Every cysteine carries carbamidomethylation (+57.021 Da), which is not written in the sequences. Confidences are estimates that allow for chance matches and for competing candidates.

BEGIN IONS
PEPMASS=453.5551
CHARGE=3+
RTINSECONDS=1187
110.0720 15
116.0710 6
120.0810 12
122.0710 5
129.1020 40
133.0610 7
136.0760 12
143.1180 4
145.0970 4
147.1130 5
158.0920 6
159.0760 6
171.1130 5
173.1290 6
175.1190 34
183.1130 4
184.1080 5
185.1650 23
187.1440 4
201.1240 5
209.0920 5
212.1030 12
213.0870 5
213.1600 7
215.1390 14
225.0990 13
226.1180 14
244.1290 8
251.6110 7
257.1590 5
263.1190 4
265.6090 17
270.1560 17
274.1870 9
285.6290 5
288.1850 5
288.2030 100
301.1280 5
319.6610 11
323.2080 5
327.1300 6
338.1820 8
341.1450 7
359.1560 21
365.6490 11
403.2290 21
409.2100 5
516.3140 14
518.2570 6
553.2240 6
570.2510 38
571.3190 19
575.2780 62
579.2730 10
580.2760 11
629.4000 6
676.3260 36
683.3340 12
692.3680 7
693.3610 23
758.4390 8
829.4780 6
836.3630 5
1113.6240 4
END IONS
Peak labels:
y1 +R	175.1190
y2 +I	288.2030
y3 +D	403.2290
y4 +D	518.2570
y5 +G	575.2780
y6 +T	676.3260
b2 +DK	244.1290
b3 +D	359.1560
b5 +PN	570.2510
b5^2	285.6290
b6 +L	683.3340
y1-NH3	158.0920
b2-H2O	226.1180
b3-H2O	341.1450
b5-NH3	553.2240
internal TG	159.0760
internal PN-CO	184.1080
internal LT-CO	187.1440
internal PN	212.1030
internal DP	213.0870
internal LT	215.1390
internal DPN	327.1300
Call: DKDPNLTGDDIR
P(correct): 0.99
Close rivals: nothing close
PTMs: none
Chemical formula: C55H91N17O23
Calculated monoisotopic mass: 1357.6474 Da
Explained intensity: 52%
Bond coverage: 9 of 11
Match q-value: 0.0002
From protein: DNA gyrase subunit B (gyrB, P9WG45)
Location: 340-351

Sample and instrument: Species listed for the study: Homo sapiens and Mycobacterium tuberculosis H37Rv. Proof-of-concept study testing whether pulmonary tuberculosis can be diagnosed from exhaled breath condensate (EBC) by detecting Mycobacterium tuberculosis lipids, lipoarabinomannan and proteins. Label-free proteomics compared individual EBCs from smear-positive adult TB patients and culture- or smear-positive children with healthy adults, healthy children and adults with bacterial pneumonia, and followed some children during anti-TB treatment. EBC lyophilised; 35 µg protein in 5% SDS, TCEP/chloroacetamide, S-Trap trypsin digestion; nanoLC C18 50 cm, 60 min gradient, Q Exactive HF-X DDA top12 HCD; Mascot search against human and M. tuberculosis H37Rv. Conditions of this sample: material: exhaled breath condensate; extract: total protein, trypsin digest. The peptides come from proteins digested with trypsin. The instrument in this experiment was Q Exactive HF-X.